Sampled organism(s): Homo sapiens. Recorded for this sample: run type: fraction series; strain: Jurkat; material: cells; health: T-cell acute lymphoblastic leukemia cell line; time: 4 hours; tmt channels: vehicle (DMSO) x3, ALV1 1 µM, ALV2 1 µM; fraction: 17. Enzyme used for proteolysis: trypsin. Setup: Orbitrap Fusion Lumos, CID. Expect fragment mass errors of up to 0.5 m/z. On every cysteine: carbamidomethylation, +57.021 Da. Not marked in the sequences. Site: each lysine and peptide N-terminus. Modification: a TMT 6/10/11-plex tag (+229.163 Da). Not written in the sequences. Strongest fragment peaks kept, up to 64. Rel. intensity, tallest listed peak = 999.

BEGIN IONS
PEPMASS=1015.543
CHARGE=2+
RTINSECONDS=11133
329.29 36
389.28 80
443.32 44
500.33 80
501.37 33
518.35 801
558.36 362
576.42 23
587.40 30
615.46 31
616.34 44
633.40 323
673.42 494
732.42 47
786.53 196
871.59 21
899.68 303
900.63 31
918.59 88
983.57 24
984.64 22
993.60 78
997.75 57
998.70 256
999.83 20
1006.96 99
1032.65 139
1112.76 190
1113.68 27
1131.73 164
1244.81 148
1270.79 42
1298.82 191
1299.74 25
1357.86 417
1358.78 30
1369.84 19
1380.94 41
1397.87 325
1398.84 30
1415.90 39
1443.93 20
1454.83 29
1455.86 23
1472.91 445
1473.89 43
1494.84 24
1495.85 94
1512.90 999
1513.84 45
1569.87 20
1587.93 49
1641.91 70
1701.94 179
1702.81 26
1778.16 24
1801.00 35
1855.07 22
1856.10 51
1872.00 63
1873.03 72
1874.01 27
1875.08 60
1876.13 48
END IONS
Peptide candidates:
* VNDDIIVNWVN[+0.9840]ETLR (prob. 99%)
PTMs: deamidation on N11 | Formula: C87[13C]4H145N22[15N]O29 | Matched intensity: 90% | Bonds covered: 13 of 14 | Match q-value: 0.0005 | Protein: Plastin-2 (LCP1, P13796) | Location: 516-530 | Species: Homo sapiens | Neutral mass: 2029.071 Da | Residues the ladder does not order: T13-L14
Ions assigned:
ion	m/z
y3	389.28
y4	518.35
y5	633.40
y6	732.42
y7	918.59
y8	1032.65
y9	1131.73
y10	1244.81
y11	1357.86
y12	1472.91
y13	1587.93
y14	1701.94
b1	329.29
b2	443.32
b3	558.36
b4	673.42
b5	786.53
b6	899.68
b7	998.70
b8	1112.76
b9	1298.82
b10	1397.87
b11	1512.90
b12	1641.91
b14	1856.10
y4-H2O	500.33
y5-H2O	615.46
y5-NH3	616.34
y12-H2O	1454.83
y13-H2O	1569.87
b10-NH3	1380.94
b11-H2O	1494.84
b11-NH3	1495.85
a6	871.59
a9	1270.79
a10	1369.84
precursor-H2O^2+	1006.96
b7 isotope	999.83
b9 isotope	1299.74
y11 isotope	1358.78
b10 isotope	1398.84
y12 isotope	1473.89
b11 isotope	1513.84
y14 isotope	1702.81